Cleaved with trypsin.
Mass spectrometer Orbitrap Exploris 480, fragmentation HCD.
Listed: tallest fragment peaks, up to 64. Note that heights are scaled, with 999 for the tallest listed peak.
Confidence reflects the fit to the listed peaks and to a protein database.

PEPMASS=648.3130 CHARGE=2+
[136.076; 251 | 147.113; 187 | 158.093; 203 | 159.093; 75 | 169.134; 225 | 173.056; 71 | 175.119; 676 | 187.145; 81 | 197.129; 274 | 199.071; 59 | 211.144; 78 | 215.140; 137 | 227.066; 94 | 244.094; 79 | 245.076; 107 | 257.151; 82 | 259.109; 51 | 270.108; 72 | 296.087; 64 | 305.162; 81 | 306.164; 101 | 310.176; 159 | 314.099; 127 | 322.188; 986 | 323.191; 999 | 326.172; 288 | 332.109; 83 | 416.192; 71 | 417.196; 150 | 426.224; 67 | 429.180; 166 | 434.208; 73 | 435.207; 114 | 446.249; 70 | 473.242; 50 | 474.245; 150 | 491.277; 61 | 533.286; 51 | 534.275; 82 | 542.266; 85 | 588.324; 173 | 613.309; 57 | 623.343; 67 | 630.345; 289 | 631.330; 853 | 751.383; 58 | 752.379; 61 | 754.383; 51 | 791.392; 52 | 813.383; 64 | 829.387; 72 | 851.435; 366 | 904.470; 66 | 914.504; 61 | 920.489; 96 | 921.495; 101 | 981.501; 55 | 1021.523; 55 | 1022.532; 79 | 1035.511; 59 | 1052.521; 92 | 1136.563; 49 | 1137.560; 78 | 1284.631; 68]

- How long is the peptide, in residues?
  11 residues.

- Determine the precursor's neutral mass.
  1294.611 Da. Working: subtract the proton mass 1.00728 from the m/z, then multiply by 2.

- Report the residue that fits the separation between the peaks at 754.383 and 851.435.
  It works out to 97.052, which fits proline (P) (residue mass 97.053).

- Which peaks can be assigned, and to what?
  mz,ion
136.076,immonium Y
147.113,y1+
227.066,b2-H2O+
245.076,b2+
310.176,y2+
314.099,b3-H2O+
332.109,b3+
426.224,y7++
474.245,y8-NH3++
623.343,y5+
754.383,y6+
851.435,y7+

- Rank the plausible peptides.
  {"EDSLPMAEIYK": "confident, 99%"}

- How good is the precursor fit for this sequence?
  The deviation from the calculated m/z of 648.3130 is 0.0 ppm.

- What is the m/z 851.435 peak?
  The annotation at m/z 851.435 is y7+, which stands for the last 7 residues (PMAEIYK), charge 1+.